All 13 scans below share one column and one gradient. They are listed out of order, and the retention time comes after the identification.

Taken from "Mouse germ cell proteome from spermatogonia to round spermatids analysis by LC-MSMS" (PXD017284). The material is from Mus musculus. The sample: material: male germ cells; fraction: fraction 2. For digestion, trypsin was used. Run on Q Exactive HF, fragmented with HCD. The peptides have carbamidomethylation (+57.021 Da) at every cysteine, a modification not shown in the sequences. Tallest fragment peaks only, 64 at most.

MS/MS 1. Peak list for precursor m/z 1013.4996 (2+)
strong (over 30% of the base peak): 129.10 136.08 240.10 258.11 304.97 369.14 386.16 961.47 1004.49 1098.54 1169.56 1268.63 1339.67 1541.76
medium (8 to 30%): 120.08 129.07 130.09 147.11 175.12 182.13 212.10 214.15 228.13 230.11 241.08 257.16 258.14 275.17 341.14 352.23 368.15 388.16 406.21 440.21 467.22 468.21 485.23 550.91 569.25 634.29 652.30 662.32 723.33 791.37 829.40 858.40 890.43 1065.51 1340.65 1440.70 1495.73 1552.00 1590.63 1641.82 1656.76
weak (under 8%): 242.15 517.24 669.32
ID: QEQVTTAVAHAVEQQMQK (confidence 0.99)
Explained peaks: y1-H2O (129.10), y1-NH3 (130.09), y1 (147.11), int. QV (228.13), a2 (230.11), b2-H2O (240.10), b2-NH3 (241.08), int. AVA (242.15), y2-H2O (257.16), b2 (258.11), y2-NH3 (258.14), y2 (275.17), b3-H2O (368.15), b3-NH3 (369.14), b3 (386.16), int. QQM (388.16), y3 (406.21), b4-H2O (467.22), b4-NH3 (468.21), b4 (485.23), y4-NH3 (517.24), b5-NH3 (569.25), y5 (662.32), b6-H2O (669.32), y6 (791.37), y7 (890.43), y8 (961.47), precursor-H2O++ (1004.49), b10 (1065.51), y9 (1098.54), y10 (1169.56), y11 (1268.63), y12 (1339.67), y13 (1440.70), y14 (1541.76)
tR = 65.3 min

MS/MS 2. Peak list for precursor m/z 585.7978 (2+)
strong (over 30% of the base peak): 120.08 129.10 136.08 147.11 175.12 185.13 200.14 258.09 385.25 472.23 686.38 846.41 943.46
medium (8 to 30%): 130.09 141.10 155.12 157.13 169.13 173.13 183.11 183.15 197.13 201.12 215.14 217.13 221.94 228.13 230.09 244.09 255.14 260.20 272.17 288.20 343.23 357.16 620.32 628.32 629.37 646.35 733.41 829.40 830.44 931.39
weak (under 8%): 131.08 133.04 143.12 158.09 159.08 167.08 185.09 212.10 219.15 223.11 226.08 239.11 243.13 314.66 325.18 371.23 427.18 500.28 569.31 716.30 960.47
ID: NLPCVSDLPR (confidence 0.99)
Explained peaks: C(cam) immonium (133.04), y1-NH3 (158.09), y1 (175.12), a2 (200.14), b2 (228.13), y2-NH3 (255.14), y2 (272.17), b3 (325.18), int. PCV (357.16), y3 (385.25), y8++ (472.23), y4 (500.28), y6 (686.38), y7 (846.41), y8 (943.46)
tR = 53.4 min

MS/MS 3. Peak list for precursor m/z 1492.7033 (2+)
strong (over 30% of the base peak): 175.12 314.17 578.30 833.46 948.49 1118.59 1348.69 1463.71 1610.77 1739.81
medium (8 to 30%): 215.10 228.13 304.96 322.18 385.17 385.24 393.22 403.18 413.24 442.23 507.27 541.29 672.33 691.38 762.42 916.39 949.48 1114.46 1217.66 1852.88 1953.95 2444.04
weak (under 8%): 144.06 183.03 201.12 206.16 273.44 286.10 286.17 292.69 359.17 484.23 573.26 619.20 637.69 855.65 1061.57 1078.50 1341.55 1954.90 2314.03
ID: VDVVQMDEDTLEFDMVGIDAAIANAFR (confidence 0.99)
Explained peaks: y1 (175.12), b2 (215.10), int. VQ (228.13), a3 (286.17), b3 (314.17), y2 (322.18), int. VQM (359.17), a4 (385.24), y3 (393.22), b4 (413.24), int. DVVQ (442.23), y4 (507.27), b5 (541.29), y5 (578.30), b6 (672.33), y6 (691.38), y7 (762.42), y8 (833.46), b8 (916.39), y9 (948.49), y10 (1061.57), b10-H2O (1114.46), y11 (1118.59), y12 (1217.66), y13 (1348.69), y14 (1463.71), y15 (1610.77), y16 (1739.81), y17 (1852.88), y18 (1953.95)
tR = 86.7 min

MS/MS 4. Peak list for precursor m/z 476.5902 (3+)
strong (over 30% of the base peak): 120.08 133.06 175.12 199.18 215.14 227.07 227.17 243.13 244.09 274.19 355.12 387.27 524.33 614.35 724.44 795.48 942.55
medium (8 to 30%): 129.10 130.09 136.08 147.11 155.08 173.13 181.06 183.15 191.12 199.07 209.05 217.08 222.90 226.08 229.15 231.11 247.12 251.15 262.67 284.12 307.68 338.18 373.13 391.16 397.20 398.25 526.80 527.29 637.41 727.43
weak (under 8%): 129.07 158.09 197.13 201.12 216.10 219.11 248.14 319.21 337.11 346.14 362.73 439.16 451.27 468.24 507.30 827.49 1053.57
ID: IEDQFASLHIVR (confidence 0.99)
Explained peaks: F immonium (120.08), y1-NH3 (158.09), int. SL-CO (173.13), y1 (175.12), int. FA-CO (191.12), int. SL (201.12), a2 (215.14), int. DQ-CO (216.10), int. FA (219.11), b2 (243.13), int. DQ (244.09), int. LH (251.15), y4++ (262.67), y2 (274.19), y5++ (319.21), int. SLH (338.18), int. EDQ-H2O (355.12), y6++ (362.73), int. EDQ (373.13), y3 (387.27), int. DQF (391.16), y7++ (398.25), int. SLHI (451.27), y4-NH3 (507.30), y4 (524.33), y9-H2O++ (526.80), y9-NH3++ (527.29), y5 (637.41), y6 (724.44), y7 (795.48), y8 (942.55), y9-NH3 (1053.57)
tR = 57.9 min

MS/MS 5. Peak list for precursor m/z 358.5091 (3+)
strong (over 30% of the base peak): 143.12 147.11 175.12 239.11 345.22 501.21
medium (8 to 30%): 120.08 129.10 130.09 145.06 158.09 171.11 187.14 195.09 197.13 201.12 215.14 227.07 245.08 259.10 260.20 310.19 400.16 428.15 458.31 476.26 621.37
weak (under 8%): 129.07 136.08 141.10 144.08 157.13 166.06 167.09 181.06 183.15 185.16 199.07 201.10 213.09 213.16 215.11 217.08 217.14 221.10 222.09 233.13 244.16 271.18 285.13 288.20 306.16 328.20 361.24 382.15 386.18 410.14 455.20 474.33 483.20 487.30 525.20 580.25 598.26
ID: THFDPMGIR (confidence 0.99)
Explained peaks: F immonium (120.08), int. GI-CO (143.12), y1-NH3 (158.09), int. GI (171.11), y1 (175.12), int. DP (213.09), b2-H2O (221.10), b2 (239.11), y2-NH3 (271.18), int. HF (285.13), y2 (288.20), y3-NH3 (328.20), y3 (345.22), b3 (386.18), int. HFD (400.16), y4 (476.26), b4-H2O (483.20), b4 (501.21), b5-H2O (580.25), b5 (598.26)
tR = 42.5 min

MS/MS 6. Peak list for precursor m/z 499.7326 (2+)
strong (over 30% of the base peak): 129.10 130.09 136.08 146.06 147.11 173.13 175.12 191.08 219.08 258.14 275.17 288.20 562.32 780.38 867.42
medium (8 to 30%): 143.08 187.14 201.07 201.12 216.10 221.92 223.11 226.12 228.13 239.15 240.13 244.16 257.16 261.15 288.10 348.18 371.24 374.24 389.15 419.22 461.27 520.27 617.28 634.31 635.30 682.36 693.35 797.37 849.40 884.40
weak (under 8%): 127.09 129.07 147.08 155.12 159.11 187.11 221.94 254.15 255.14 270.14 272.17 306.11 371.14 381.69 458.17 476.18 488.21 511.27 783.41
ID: MSSMTSVQK (confidence 0.99)
Explained peaks: y1-H2O (129.10), y1-NH3 (130.09), y1 (147.11), a2 (191.08), b2-H2O (201.07), b2 (219.08), y2-H2O (257.16), y2-NH3 (258.14), y2 (275.17), b3-H2O (288.10), b3 (306.11), y3 (374.24), y7-H2O++ (381.69), y4 (461.27), y5 (562.32), y6 (693.35), y7 (780.38), y8-H2O (849.40), y8 (867.42)
tR = 20.1 min

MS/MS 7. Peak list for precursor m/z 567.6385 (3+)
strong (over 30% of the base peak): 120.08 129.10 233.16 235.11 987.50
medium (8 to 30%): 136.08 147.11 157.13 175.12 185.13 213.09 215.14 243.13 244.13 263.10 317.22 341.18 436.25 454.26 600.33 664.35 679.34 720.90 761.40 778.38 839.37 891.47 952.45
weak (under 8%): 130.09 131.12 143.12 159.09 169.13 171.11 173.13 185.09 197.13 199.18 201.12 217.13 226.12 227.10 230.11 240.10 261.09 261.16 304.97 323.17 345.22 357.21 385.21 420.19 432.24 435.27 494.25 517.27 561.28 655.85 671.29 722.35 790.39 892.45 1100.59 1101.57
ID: LFPDKLPESLEDGLK (confidence 0.99)
Explained peaks: F immonium (120.08), y1-H2O (129.10), y1-NH3 (130.09), y1 (147.11), a2 (233.16), b2 (261.16), y3 (317.22), int. PDK (341.18), int. DKL (357.21), y4 (432.24), int. PDKL (454.26), y9++ (494.25), y5 (561.28), int. PESLED (671.29), y13++ (720.90), y7 (761.40), y9 (987.50), y10 (1100.59)
tR = 72.0 min

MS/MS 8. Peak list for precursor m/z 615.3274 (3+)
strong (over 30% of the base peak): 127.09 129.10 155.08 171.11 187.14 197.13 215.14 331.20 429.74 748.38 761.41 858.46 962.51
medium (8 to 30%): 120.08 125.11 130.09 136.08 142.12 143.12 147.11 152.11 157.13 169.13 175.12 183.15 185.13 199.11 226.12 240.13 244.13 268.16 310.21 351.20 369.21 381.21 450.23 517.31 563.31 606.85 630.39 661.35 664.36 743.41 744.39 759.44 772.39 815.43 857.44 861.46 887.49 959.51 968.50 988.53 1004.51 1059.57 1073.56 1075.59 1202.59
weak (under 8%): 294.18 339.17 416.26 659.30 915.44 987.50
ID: LTLADKENTPPTLSSTR (confidence 0.99)
Explained peaks: int. LA-CO (157.13), int. TP-CO (171.11), y1 (175.12), int. LA (185.13), a2 (187.14), b2-H2O (197.13), int. TP (199.11), b2 (215.14), int. DK (244.13), b3-H2O (310.21), y7++ (381.21), y8++ (429.74), y4 (450.23), y5 (563.31), y6 (664.36), y7-H2O (743.41), y7-NH3 (744.39), y7 (761.41), y15++ (815.43), y16-NH3++ (857.44), y8 (858.46), y9 (959.51), b9-H2O (968.50), y10 (1073.56), y11 (1202.59)
tR = 40.7 min

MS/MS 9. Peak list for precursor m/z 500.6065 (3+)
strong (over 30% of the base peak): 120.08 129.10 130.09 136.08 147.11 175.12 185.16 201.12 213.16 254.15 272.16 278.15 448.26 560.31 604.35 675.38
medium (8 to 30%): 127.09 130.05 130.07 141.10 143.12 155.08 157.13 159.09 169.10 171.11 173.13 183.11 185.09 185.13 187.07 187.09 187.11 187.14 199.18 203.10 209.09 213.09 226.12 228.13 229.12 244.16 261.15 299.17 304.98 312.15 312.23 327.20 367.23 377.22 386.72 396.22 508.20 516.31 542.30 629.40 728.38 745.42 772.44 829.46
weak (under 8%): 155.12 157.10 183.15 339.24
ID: VLVETEGPAGVAVMK (confidence 0.99)
Explained peaks: y1-H2O (129.10), y1-NH3 (130.09), y1 (147.11), a2 (185.16), b2 (213.16), int. GPA (226.12), int. AGV (228.13), y2 (278.15), int. AGVA (299.17), b3 (312.23), int. GVAV (327.20), y3 (377.22), y8++ (386.72), int. PAGVA (396.22), y4 (448.26), y6 (604.35), y7 (675.38), b7 (728.38), y8 (772.44), y9 (829.46)
tR = 54.8 min

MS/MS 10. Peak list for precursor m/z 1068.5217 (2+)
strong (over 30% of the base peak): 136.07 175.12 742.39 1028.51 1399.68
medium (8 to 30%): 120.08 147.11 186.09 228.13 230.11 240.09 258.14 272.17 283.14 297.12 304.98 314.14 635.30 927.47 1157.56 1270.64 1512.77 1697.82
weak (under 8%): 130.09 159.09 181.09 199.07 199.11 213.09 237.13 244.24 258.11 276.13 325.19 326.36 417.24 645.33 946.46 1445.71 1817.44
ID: YFQGQIELETGQPPMELR (confidence 0.99)
Explained peaks: F immonium (120.08), Y immonium (136.07), y1 (175.12), int. QG (186.09), int. FQ (276.13), a2 (283.14), int. QGQ (314.14), y3 (417.24), y5 (645.33), y6 (742.39), y8 (927.47), y9 (1028.51), y10 (1157.56), y11 (1270.64), y12 (1399.68), y13 (1512.77)
tR = 72.8 min

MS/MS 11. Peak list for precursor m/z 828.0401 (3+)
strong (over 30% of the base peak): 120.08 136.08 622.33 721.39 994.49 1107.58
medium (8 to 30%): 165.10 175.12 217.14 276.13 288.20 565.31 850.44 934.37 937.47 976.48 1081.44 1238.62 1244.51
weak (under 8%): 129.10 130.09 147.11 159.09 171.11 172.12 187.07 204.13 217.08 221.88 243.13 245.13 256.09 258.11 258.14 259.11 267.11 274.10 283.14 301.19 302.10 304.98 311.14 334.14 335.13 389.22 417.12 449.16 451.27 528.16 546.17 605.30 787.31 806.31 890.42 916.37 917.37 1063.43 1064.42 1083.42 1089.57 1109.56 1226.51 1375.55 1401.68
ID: FQLEDDGEFYMIGSEVGNYLR (confidence 0.99)
Explained peaks: F immonium (120.08), Y immonium (136.08), int. IG (171.11), y1 (175.12), int. GE (187.07), int. SE (217.08), int. MI-CO (217.14), int. LE (243.13), int. MI (245.13), int. GSE-H2O (256.09), int. IGS (258.14), b2-NH3 (259.11), int. GSE (274.10), b2 (276.13), int. FY-CO (283.14), y2 (288.20), int. DGE (302.10), int. FY (311.14), int. GEF (334.14), int. GNY (335.13), b3 (389.22), int. EDDG (417.12), int. DGEF (449.16), y3 (451.27), y4 (565.31), y5-NH3 (605.30), y5 (622.33), y6 (721.39), y7 (850.44), b8-H2O (916.37), b8 (934.37), y8 (937.47), y9-H2O (976.48), y9 (994.49), b9-H2O (1063.43), b9-NH3 (1064.42), b9 (1081.44), y10-H2O (1089.57), y10 (1107.58), b10-H2O (1226.51), y11 (1238.62), b10 (1244.51), b11 (1375.55), y12 (1401.68)
tR = 85.3 min

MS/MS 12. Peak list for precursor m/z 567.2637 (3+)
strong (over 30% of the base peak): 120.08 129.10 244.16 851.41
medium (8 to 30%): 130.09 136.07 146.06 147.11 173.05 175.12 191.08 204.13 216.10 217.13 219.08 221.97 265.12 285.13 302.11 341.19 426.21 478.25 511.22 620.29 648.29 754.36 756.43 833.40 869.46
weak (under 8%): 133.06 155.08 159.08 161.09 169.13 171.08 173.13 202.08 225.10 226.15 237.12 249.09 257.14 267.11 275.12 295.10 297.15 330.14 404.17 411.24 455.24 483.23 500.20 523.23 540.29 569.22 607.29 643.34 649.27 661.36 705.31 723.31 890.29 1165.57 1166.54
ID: MSTSQNSIPFEHHGK (confidence 0.99)
Explained peaks: F immonium (120.08), y1-H2O (129.10), y1-NH3 (130.09), y1 (147.11), a2 (191.08), int. NS (202.08), y2 (204.13), int. SQ (216.10), b2 (219.08), int. EH-H2O (249.09), int. EH (267.11), int. HH (275.12), b3-H2O (302.11), int. SQN (330.14), y3 (341.19), y7++ (426.21), y4 (478.25), int. PFEH (511.22), y5 (607.29), int. PFEHH (648.29), int. PFEHHG (705.31), y6 (754.36), y7-H2O (833.40), y7 (851.41), y10 (1165.57)
tR = 29.9 min

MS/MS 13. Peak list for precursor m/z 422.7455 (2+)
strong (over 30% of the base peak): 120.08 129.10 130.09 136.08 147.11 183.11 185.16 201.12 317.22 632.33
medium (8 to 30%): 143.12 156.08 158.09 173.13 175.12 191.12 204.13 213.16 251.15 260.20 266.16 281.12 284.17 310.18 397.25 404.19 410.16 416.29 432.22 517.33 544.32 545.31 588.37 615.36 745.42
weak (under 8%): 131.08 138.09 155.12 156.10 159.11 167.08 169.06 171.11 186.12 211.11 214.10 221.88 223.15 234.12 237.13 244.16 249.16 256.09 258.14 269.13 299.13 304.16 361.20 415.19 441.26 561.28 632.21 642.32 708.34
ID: VLSLQER (confidence 0.99)
Explained peaks: y1-NH3 (158.09), y1 (175.12), a2 (185.16), b2 (213.16), y2 (304.16), y3-NH3 (415.19), y3 (432.22), y4 (545.31), y5 (632.33), y6 (745.42)
tR = 31.3 min